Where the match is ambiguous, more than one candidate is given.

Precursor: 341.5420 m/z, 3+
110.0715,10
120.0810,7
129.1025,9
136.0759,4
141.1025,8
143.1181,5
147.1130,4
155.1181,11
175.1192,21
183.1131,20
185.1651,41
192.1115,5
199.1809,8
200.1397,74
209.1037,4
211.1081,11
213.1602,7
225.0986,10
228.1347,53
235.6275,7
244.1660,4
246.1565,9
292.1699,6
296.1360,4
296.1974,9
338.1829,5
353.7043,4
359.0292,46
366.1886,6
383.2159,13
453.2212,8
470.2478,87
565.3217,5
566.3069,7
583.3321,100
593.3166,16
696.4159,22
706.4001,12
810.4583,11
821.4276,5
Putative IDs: {"VLNIISHAR": "almost certain"}
Mods: none | Error: +0.9 ppm | Cleavages seen: 7 of 8 | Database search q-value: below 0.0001 | Stretches of unproven order: V1-L2
Interpreted peaks: 110.07 Imm-H, 175.12 y1, 185.17 a2, 192.11 y3++, 200.14 int. LN-CO, 209.10 int. HA, 213.16 b2, 225.10 int. SH, 228.13 int. LN, 235.63 y4++, 246.16 y2, 292.17 y5++, 296.14 int. SHA, 338.18 int. ISH, 366.19 y3-NH3, 383.22 y3, 453.22 y4-NH3, 470.25 y4, 565.32 y5-H2O, 566.31 y5-NH3, 583.33 y5, 696.42 y6, 810.46 y7

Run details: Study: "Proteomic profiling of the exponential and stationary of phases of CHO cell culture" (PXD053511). The sample was taken from Cricetulus griseus. Conditions of this sample: strain: CHO-K1GS (non-antibody producing); material: cell pellet; medium: CD FortiCHO with 4 mM L-glutamine; treatment: cycloheximide before harvest; dose: 100 µg/ml for 5 min; time: 96 h (exponential phase). The enzyme used for digestion was trypsin. Acquired on Orbitrap Eclipse with HCD.